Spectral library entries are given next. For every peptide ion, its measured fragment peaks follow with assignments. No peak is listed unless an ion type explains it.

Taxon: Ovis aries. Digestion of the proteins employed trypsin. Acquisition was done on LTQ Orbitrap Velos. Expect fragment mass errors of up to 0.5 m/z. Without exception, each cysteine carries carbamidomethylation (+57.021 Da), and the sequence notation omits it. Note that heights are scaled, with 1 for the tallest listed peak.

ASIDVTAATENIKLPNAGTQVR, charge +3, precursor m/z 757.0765
254.17: 0.078 = b3-H2O
387.23: 0.095 = b4
421.99: 0.078 = y8++
468.31: 0.154 = b5-H2O
486.30: 0.121 = b5
542.39: 0.103 = y5-H2O or y10++
560.36: 0.104 = y5
569.37: 0.155 = b6-H2O
593.74: 0.298 = b12++
631.49: 0.076 = y6
640.45: 0.190 = b7-H2O
658.45: 0.110 = b7
711.42: 0.151 = b8-H2O or y13-H2O++
714.57: 0.087 = b14++
728.54: 0.075 = y7-NH3
729.47: 0.117 = b8
770.86: 0.149 = y14++
806.48: 0.185 = y15++
842.36: 1.000 = y8 or y16++
892.61: 0.604 = y17++
942.30: 0.173 = y18++
955.54: 0.074 = y9
999.64: 0.208 = y19++
1056.10: 0.085 = y20++
1186.77: 0.125 = b12
1314.88: 0.074 = b13
1427.98: 0.110 = b14
Posterior probability: 0.99

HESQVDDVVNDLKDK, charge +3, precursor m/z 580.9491
249.14: 0.111 = b2-H2O
262.18: 0.092 = y2
267.12: 0.235 = b2
372.31: 0.058 = y3-H2O
406.31: 0.055 = b7++
416.27: 0.146 = y7++
464.29: 0.058 = b4-H2O
466.20: 0.090 = y8++
482.22: 0.359 = b4
483.37: 0.057 = b4 13C
503.41: 0.206 = y4
523.38: 0.083 = y9++
553.26: 0.122 = b10-H2O++ or a5
618.43: 0.094 = y5
678.41: 0.049 = b6-H2O
696.33: 0.225 = b6
697.37: 0.057 = b6 13C
714.47: 0.086 = y6-H2O
715.42: 0.181 = y6-NH3
732.41: 1.000 = y6
733.47: 0.310 = y6 13C
737.83: 0.066 = y13++
793.54: 0.090 = y14-H2O++
798.23: 0.092 = b14++
802.64: 0.086 = y14++
811.37: 0.795 = b7
812.42: 0.249 = b7 13C
814.51: 0.172 = y7-NH3
831.55: 0.698 = y7
832.48: 0.146 = y7 13C
910.48: 0.506 = b8
911.51: 0.247 = b8 13C
1009.51: 0.107 = b9
Posterior probability: 0.99

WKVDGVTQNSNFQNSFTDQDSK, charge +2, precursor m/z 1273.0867
477.39: 0.536 = y4
529.28: 0.758 = b4
530.37: 0.270 = b4 13C
592.25: 0.338 = y5
685.48: 0.586 = b6
693.47: 0.719 = y6
769.43: 0.264 = b7-NH3
786.48: 0.279 = b7
897.66: 0.243 = b8-NH3
914.72: 0.366 = b8
927.47: 0.727 = y8
928.55: 0.279 = y8 13C
1028.66: 0.239 = b9
1041.57: 0.676 = y9
1042.57: 0.541 = y9 13C
1115.76: 0.392 = b10
1156.66: 0.519 = b20++
1169.65: 0.285 = y10
1316.72: 0.301 = y11
1376.96: 0.562 = b12
1377.95: 0.502 = b12 13C
1430.86: 0.308 = y12
1431.92: 0.331 = y12 13C
1504.94: 0.265 = b13
1505.93: 0.272 = b13 13C
1517.93: 0.444 = y13
1518.80: 0.511 = y13 13C
1618.91: 0.689 = b14
1619.91: 0.587 = b14 13C
1631.91: 0.827 = y14
1632.95: 0.580 = y14 13C
1836.11: 0.271 = b16-NH3
1861.06: 1.000 = y16
1861.98: 0.897 = y16 13C
1937.16: 0.249 = b17-NH3
1954.12: 0.249 = b17
Posterior probability: 0.99

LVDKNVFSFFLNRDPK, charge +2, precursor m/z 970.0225
552.47: 0.090 = b5-H2O
570.50: 0.065 = b5
629.51: 0.102 = y5
669.46: 0.085 = b6
742.49: 0.100 = y6
806.64: 0.070 = y13++
816.62: 0.094 = b7
848.67: 0.397 = b14++
889.63: 0.110 = y7
1033.71: 0.045 = b9-NH3
1036.68: 0.064 = y8
1123.75: 0.146 = y9
1124.78: 0.116 = y9 13C
1253.75: 0.054 = y10-NH3
1270.86: 0.161 = y10
1271.95: 0.091 = y10 13C
1369.97: 0.117 = y11
1371.01: 0.075 = y11 13C
1696.07: 1.000 = b14
1697.05: 0.632 = b14 13C
Posterior probability: 0.99

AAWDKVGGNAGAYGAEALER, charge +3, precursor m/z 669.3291
417.28: 0.167 = y3
454.98: 0.201 = y8++
488.42: 0.183 = y4
489.35: 0.073 = y4 13C
514.52: 0.059 = b11++
549.76: 0.086 = b12++
617.45: 0.516 = y5
622.58: 0.101 = b13-H2O++
688.48: 0.232 = y6
689.48: 0.050 = y6 13C
745.48: 1.000 = y7
746.49: 0.316 = y7 13C
757.49: 0.043 = a8
852.21: 0.055 = b18++
908.56: 0.603 = y8
909.62: 0.236 = y8 13C
916.64: 0.046 = b19++
932.89: 0.107 = y18++
970.62: 0.109 = b10
971.67: 0.057 = b10 13C
1036.68: 0.095 = y10
1037.72: 0.061 = y10 13C
1098.67: 0.133 = b12
1099.66: 0.043 = b12 13C
Posterior probability: 0.99